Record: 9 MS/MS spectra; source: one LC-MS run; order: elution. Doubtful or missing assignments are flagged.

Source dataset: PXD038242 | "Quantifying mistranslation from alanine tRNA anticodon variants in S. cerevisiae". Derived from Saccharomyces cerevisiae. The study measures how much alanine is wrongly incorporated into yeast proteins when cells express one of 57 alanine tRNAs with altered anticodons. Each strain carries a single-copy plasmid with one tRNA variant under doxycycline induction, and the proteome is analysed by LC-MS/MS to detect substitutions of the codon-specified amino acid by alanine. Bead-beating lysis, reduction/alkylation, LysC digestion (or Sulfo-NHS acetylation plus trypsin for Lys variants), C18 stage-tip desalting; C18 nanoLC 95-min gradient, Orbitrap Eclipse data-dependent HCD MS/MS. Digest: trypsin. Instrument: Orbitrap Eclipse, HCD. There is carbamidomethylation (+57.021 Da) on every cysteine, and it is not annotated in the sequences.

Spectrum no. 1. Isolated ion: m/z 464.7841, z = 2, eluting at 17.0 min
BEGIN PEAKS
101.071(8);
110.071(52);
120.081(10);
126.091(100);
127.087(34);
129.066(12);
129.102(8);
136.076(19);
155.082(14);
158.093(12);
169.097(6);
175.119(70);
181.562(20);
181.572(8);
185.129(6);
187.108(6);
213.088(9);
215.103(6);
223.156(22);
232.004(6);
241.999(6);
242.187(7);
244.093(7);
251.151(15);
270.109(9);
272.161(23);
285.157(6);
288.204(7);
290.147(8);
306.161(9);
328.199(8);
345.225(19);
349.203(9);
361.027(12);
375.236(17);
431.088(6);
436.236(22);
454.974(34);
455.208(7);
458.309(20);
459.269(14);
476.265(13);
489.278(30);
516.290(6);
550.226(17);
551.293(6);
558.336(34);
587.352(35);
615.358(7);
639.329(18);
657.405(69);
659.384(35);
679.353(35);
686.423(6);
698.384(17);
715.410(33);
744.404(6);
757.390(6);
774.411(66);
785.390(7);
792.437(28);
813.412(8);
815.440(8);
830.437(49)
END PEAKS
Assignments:
175.119,y1
345.225,y2
459.269,y3
558.336,y4
657.405,y5
272.161,b2
158.093,y1-NH3
328.199,y2-NH3
126.091,Imm-K(ac)-NH3
ID: TK[+42.0106]VVNK[+42.0106]R (prob. 90%)
Formula: C40H73N13O12; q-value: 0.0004; Species: Saccharomyces cerevisiae

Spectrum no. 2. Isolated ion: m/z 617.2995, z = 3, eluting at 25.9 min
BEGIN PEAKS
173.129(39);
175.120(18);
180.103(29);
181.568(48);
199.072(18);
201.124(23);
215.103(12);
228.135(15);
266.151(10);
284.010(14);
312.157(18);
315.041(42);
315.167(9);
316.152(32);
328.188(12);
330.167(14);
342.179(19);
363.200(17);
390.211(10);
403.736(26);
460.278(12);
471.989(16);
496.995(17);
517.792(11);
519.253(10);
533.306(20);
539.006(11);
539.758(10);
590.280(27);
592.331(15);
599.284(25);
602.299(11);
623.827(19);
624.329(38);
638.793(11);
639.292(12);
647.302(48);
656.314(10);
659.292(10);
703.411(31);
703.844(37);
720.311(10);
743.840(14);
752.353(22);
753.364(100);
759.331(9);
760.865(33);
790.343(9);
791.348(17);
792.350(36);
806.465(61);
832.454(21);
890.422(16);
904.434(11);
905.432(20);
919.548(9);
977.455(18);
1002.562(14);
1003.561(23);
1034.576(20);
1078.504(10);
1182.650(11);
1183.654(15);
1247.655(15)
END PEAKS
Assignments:
175.120,y1
390.211,y4
519.253,y5
656.314,y6
753.364,y7
890.422,y8
977.455,y9
1078.504,y10
539.758,y10 2+
590.280,y11 2+
647.302,y12 2+
703.844,y13 2+
760.865,y14 2+
330.167,b3
639.292,y6-NH3
638.793,y12-NH3 2+
752.353,y14-NH3 2+
199.072,b2-H2O
312.157,b3-H2O
315.167,internal SLN
342.179,internal NLN
ID: [+42.0106]-SSLNLNTTSHPHEASGR (prob. 85%) or other (prob. 15%)
Formula: C75H120N26O29; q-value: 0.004; Species: Saccharomyces cerevisiae

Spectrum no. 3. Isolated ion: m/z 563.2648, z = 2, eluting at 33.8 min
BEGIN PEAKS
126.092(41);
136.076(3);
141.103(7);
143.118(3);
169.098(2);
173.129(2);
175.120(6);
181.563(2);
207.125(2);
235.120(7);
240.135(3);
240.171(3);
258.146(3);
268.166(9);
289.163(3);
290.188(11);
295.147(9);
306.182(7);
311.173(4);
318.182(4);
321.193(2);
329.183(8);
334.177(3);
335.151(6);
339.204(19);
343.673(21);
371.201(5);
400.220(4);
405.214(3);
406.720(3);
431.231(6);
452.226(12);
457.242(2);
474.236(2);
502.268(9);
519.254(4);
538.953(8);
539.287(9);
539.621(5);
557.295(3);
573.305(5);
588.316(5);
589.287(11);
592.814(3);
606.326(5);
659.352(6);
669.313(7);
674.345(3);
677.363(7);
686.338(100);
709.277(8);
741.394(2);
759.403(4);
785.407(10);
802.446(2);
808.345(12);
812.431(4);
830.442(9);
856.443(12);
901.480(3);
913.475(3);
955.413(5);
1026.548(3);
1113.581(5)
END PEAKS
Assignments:
175.120,y1
335.151,y2
709.277,y5
808.345,y6
955.413,y7
318.182,b2
400.220,b3-NH3
143.118,a1
290.188,a2
126.092,Imm-K(ac)-NH3
ID: K[+42.0106]FVCVDCR (prob. 75%) or other (prob. 25%)

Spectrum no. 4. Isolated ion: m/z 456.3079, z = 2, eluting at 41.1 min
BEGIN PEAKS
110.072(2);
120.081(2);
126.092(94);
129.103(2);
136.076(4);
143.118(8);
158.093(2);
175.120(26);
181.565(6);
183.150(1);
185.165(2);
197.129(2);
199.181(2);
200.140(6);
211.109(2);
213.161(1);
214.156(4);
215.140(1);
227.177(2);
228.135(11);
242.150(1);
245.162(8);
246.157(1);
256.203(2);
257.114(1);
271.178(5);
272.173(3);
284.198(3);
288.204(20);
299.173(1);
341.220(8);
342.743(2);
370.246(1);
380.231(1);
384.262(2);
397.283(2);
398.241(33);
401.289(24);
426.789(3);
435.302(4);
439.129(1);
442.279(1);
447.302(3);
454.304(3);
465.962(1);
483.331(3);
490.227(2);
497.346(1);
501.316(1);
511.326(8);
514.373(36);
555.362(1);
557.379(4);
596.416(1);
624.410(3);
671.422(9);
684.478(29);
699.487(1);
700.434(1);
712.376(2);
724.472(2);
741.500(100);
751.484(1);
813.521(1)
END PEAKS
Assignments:
175.120,y1
288.204,y2
401.289,y3
514.373,y4
741.500,y6
341.220,b2
398.241,b3
511.326,b4
624.410,b5
158.093,y1-NH3
271.178,y2-NH3
384.262,y3-NH3
497.346,y4-NH3
724.472,y6-NH3
380.231,b3-H2O
143.118,a1
370.246,a3
483.331,a4
596.416,a5
447.302,precursor-H2O 2+
199.181,internal LI-CO
200.140,internal K[+42.0106]G-CO
227.177,internal LI
228.135,internal K[+42.0106]G
284.198,internal GLI
397.283,internal GLIL
454.304,internal K[+42.0106]GLI
126.092,Imm-K(ac)-NH3
ID: K[+42.0106]K[+42.0106]GLILR (prob. 90%)
Formula: C42H78N12O10; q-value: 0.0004; Species: Saccharomyces cerevisiae

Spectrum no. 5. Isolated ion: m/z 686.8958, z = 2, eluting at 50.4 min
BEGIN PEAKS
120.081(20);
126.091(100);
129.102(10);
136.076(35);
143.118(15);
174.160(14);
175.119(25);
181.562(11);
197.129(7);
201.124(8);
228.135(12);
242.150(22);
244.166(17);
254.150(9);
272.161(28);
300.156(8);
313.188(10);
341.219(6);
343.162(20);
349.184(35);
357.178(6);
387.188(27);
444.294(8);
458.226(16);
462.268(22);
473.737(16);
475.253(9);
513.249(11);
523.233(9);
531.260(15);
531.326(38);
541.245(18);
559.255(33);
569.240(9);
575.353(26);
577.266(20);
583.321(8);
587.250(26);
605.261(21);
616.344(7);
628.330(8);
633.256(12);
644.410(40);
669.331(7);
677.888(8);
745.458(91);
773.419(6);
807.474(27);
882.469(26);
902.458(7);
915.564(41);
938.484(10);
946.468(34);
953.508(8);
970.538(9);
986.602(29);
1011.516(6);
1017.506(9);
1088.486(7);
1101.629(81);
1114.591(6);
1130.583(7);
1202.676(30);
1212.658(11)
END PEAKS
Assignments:
175.119,y1
349.184,y3
462.268,y4
575.353,y5
745.458,y7
915.564,y8
986.602,y9
1101.629,y10
1202.676,y11
272.161,b2
387.188,b3
458.226,b4
628.330,b5
254.150,b2-H2O
143.118,a1
244.166,a2
677.888,precursor-H2O 2+
341.219,internal K[+42.0106]GL
357.178,internal DAK[+42.0106]
126.091,Imm-K(ac)-NH3
ID: K[+42.0106]TDAK[+42.0106]GLLISSR (prob. 90%)
Formula: C59H105N17O20; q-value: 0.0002; Species: Saccharomyces cerevisiae

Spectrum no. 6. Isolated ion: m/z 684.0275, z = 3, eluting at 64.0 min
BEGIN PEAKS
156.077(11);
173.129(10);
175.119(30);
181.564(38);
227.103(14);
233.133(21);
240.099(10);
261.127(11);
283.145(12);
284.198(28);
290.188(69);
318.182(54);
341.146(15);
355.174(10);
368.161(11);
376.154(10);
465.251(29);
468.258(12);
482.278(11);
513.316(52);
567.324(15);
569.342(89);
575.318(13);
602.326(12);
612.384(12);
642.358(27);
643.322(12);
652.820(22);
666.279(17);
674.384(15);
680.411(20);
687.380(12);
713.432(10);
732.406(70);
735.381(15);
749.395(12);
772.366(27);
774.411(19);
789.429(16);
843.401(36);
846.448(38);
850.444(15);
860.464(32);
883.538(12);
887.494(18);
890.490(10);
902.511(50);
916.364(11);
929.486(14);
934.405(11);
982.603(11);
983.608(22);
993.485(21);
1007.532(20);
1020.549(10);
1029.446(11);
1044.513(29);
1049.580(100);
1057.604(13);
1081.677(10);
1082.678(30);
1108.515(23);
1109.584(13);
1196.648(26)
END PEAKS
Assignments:
156.077,y1
355.174,y4
468.258,y5
567.324,y6
680.411,y7
643.322,b6
772.366,b7
843.401,b8
ID: HLYSAAEAPESTILVIGAAH (prob. 90%)
Formula: C92H144N24O29; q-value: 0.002; Species: Saccharomyces cerevisiae

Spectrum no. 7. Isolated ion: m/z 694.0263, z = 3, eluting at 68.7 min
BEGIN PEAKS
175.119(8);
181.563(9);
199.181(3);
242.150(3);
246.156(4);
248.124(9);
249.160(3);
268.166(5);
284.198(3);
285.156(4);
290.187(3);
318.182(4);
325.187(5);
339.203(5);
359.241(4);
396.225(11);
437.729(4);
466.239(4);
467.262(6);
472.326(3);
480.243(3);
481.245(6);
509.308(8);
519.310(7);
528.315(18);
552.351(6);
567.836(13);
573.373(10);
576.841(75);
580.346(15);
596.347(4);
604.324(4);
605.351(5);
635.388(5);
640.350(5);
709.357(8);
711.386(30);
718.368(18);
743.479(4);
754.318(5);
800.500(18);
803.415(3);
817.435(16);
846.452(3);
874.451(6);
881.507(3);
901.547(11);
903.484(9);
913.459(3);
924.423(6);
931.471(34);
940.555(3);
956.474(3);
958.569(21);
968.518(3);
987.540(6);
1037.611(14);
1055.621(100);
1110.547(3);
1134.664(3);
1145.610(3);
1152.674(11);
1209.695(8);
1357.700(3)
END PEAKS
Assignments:
175.119,y1
604.324,y5
718.368,y6
817.435,y7
987.540,y8
1145.610,y10
318.182,b2
481.245,b3
709.357,b5
290.187,a2
ID: K[+42.0106]FYLDPESAK[+42.0106]VNAQMVR (prob. 40%) or other (prob. 60%)

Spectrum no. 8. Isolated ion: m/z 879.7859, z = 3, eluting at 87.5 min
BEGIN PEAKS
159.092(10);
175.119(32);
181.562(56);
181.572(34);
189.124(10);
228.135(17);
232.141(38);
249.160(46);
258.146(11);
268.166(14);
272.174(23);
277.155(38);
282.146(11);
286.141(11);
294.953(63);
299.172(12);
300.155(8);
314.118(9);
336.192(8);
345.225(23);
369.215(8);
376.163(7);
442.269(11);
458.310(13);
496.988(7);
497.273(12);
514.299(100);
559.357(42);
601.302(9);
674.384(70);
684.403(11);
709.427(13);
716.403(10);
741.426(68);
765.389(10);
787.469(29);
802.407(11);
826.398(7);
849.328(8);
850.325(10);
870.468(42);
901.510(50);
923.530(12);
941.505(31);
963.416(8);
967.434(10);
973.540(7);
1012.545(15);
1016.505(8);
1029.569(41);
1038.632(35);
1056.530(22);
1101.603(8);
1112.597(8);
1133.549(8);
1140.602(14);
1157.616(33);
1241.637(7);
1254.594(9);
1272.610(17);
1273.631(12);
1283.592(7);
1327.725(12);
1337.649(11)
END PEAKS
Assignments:
175.119,y1
232.141,y2
345.225,y3
458.310,y4
559.357,y5
674.384,y6
787.469,y7
901.510,y8
1029.569,y9
1327.725,y11
277.155,b2
765.389,b6
1012.545,y9-NH3
1140.602,y10-NH3
601.302,b5-NH3
249.160,a2
376.163,internal NNF
ID: IYINNFMDK[+42.0106]EK[+42.0106]QQNIDTLLGR (prob. 90%)
Formula: C116H185N31O37S; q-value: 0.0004; Species: Saccharomyces cerevisiae

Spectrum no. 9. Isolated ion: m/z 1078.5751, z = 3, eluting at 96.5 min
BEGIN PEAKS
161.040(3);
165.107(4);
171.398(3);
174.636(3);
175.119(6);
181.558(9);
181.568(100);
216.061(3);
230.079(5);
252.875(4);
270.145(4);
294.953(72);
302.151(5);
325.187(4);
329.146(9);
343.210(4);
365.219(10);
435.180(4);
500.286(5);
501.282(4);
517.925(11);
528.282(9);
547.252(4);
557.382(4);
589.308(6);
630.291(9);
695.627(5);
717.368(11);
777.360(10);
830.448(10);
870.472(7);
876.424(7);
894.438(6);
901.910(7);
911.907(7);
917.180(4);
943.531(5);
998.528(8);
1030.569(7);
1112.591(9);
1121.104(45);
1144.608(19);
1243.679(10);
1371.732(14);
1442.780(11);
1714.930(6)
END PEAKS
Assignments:
175.119,y1
589.308,y5
717.368,y6
830.448,y7
943.531,y8
1030.569,y9
1144.608,y10
1243.679,y11
1371.732,y12
1442.780,y13
1121.104,y19 2+
230.079,b3
329.146,b4
547.252,b6
894.438,b9
1112.591,y19-NH3 2+
630.291,b7-H2O
777.360,b8-H2O
876.424,b9-H2O
365.219,internal PPK[+42.0106]
528.282,internal PPK[+42.0106]Y
ID: DGGVFATFVVPPK[+42.0106]YTK[+42.0106]AQVNSLIQQNTAR (prob. 80%) or other (prob. 20%)